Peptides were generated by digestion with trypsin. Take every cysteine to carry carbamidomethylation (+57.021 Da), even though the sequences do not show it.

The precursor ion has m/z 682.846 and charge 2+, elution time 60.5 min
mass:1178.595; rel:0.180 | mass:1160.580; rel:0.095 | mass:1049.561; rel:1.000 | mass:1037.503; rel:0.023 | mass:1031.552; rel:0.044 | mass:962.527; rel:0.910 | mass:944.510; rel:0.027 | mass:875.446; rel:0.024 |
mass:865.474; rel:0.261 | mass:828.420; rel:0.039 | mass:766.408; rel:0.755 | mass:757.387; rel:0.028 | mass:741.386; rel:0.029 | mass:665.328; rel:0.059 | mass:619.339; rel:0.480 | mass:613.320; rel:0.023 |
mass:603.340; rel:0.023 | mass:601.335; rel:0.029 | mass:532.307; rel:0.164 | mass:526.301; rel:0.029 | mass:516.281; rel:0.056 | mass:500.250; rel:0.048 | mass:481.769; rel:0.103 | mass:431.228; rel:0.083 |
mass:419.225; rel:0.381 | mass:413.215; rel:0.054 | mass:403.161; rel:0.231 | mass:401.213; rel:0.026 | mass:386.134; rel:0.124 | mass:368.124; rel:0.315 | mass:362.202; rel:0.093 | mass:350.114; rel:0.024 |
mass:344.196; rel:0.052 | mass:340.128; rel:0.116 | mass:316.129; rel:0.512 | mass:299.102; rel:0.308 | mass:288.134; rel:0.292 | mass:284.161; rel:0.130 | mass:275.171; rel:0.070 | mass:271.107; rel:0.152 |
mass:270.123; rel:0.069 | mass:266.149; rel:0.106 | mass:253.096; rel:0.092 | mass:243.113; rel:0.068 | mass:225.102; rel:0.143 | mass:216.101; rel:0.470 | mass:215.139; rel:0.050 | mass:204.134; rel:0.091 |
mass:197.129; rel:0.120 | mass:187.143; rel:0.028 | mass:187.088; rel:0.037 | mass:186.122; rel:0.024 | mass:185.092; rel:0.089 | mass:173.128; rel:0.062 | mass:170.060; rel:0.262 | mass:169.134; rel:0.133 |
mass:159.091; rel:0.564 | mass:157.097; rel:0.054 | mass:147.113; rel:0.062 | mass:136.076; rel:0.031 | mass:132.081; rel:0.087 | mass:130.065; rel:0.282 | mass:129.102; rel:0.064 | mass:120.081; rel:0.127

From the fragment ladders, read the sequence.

The precursor's neutral mass is 1363.677 Da, given m/z 682.846 and charge 2+.

The y series goes from the C-terminus, and its starting value is water plus a proton (19.018):
y1 147.113: +128.095 = K
y2 204.134: +57.021 = G
y3 275.171: +71.037 = A
y4 362.202: +87.031 = S
y5 419.225: +57.023 = G
y6 532.307: +113.082 = L/I
y7 619.339: +87.032 = S
y8 766.408: +147.069 = F
y9 865.474: +99.066 = V
y10 962.527: +97.053 = P
y11 1049.561: +87.034 = S
y12 1178.595: +129.034 = E
The last y ion falls 186.09 short of MH+, which corresponds to W

b ladder as read from the N-terminus, with a proton (1.007) as the base:
b2 316.129: +315.122 = a mass that would fit E + W
b3 403.161: +87.032 = S

The peptide that matches is WESPVFSIGSAGK, with a calculated mass of 1363.677 Da. Note that the steps do not separate L from I.

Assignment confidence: high
Labelled peaks: {"Imm-F": 120.081, "y1-H2O": 129.102, "y1": 147.113, "int(SP-CO)": 157.097, "Imm-W": 159.091, "int(PV-CO)": 169.134, "int(SP)": 185.092, "y2-H2O": 186.122, "int(PV)": 197.129, "y2": 204.134, "int(SPV-H2O)": 266.149, "y3": 275.171, "int(SPV)": 284.161, "a2": 288.134, "b2": 316.129, "y4-H2O": 344.196, "y4": 362.202, "y5-H2O": 401.213, "b3": 403.161, "y5": 419.225, "int(SPVF)": 431.228, "y10++": 481.769, "y11-H2O++": 516.281, "y6": 532.307, "y7-H2O": 601.335, "y7": 619.339, "y8": 766.408, "y9": 865.474, "y10-H2O": 944.510, "y10": 962.527, "y11-H2O": 1031.552, "y11": 1049.561, "y12-H2O": 1160.580, "y12": 1178.595}